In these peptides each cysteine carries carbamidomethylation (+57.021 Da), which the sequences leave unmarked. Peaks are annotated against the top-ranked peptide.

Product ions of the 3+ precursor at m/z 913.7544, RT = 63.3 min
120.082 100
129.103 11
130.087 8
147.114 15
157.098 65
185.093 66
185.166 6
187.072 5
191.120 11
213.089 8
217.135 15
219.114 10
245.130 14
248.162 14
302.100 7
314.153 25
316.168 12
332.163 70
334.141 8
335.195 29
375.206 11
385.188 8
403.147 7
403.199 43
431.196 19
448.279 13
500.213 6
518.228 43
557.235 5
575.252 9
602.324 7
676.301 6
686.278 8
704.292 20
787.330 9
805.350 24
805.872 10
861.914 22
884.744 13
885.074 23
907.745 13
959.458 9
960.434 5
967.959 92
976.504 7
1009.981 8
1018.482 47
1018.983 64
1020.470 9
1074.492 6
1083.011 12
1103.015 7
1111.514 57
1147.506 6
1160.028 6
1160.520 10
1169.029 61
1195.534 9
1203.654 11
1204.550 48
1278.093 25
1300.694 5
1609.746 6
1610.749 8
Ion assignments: 147.114: y1 | 248.162: y2 | 335.195: y3 | 448.279: y4 | 976.504: y8 | 1203.654: y10 | 602.324: y10++ | 1609.746: y13 | 861.914: y14++ | 967.959: y16++ | 1018.482: y17++ | 1083.011: y18++ | 1111.514: y19++ | 1169.029: y20++ | 1204.550: y21++ | 1278.093: y22++ | 884.744: y23+++ | 185.093: b2 | 332.163: b3 | 403.199: b4 | 518.228: b5 | 575.252: b6 | 704.292: b7 | 805.350: b8 | 960.434: b17++ | 129.103: y1-H2O | 130.087: y1-NH3 | 1009.981: y17-NH3++ | 1074.492: y18-NH3++ | 1103.015: y19-NH3++ | 1160.028: y20-H2O++ | 1160.520: y20-NH3++ | 1195.534: y21-H2O++ | 314.153: b3-H2O | 385.188: b4-H2O | 500.213: b5-H2O | 557.235: b6-H2O | 686.278: b7-H2O | 787.330: b8-H2O | 157.098: a2 | 375.206: a4 | 676.301: a7 | 907.745: parent-H2O+++ | 187.072: internal AD | 191.120: internal FA-CO | 213.089: internal PD | 217.135: internal PF-CO | 219.114: internal FA | 245.130: internal PF | 302.100: internal DGE | 316.168: internal PFA | 334.141: internal FAD | 403.147: internal DGET | 431.196: internal PFAD | 120.082: Imm-F | 885.074: y23+++ isotope | 1018.983: y17++ isotope | 1610.749: y13 isotope
Sequences that fit:
1. SPFADGETPDICMDNIRENEISTK (almost certain, 98%)
Modifications: only the fixed ones
Elemental formula: C113H179N31O44S2
Mass error: +9.1 ppm
Bonds covered: 17 of 23

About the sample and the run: Source organism: Homo sapiens. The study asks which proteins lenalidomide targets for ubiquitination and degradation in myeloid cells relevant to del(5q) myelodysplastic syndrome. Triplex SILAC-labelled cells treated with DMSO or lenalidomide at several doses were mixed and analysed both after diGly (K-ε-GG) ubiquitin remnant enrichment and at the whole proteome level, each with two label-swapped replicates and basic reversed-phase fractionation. Sample conditions: extract: whole proteome; method: triplex SILAC (light/medium/heavy), basic reversed-phase fractionation, Q Exactive; silac mix: light DMSO, medium lenalidomide 1 uM, heavy lenalidomide 10 uM; fraction: 19. The proteins had been digested by trypsin. Fragment ions were generated by HCD.